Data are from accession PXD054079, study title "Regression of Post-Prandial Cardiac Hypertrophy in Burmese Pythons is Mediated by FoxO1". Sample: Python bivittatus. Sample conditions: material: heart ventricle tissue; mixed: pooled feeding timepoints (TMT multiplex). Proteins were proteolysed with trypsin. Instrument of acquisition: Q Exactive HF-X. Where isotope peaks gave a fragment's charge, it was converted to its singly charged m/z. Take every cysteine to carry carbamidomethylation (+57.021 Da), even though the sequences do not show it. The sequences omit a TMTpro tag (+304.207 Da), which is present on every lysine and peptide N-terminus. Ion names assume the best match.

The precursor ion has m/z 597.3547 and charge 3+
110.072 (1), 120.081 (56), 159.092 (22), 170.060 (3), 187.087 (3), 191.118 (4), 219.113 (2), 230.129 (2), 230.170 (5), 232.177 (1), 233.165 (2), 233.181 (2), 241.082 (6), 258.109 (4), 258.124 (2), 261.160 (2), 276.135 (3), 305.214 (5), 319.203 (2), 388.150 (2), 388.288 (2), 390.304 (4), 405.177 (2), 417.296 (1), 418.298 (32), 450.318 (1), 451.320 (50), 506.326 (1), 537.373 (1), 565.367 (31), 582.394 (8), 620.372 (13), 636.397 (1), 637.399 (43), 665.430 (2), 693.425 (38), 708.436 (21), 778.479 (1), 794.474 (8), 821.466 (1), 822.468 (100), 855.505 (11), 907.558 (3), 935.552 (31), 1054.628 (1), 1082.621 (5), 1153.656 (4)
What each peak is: 120.08 imm. F, 159.09 imm. W, 191.12 FA-CO internal, 219.11 FA internal, 230.13 AW-CO internal, 233.17 LF-CO internal, 258.11 QE internal, 258.12 AW internal, 261.16 LF internal, 276.14 FQ internal, 305.21 intact tag, 319.20 y2^2, 390.30 a1, 405.18 FQE internal, 418.30 b1, 451.32 y1, 537.37 a2, 565.37 b2, 620.37 y2-NH3, 637.40 y2, 665.43 a3, 693.43 b3, 708.44 y3, 794.47 a4, 822.47 b4, 855.51 y4, 907.56 a5, 935.55 b5, 1054.63 a6, 1082.62 b6, 1153.66 b7
Rank 1: LFQELFAWK
Confidence in the match: near certain
Alternative assignments: none close
Molecular formula: C76[13C]14H134N14[15N]4O19; Monoisotopic mass: 1789.0424 Da; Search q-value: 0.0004; From protein: Dynein heavy chain, cytosolic (DYNC1H1, A0A9F3QUA9); Species: Python bivittatus; Stretches of unproven order: none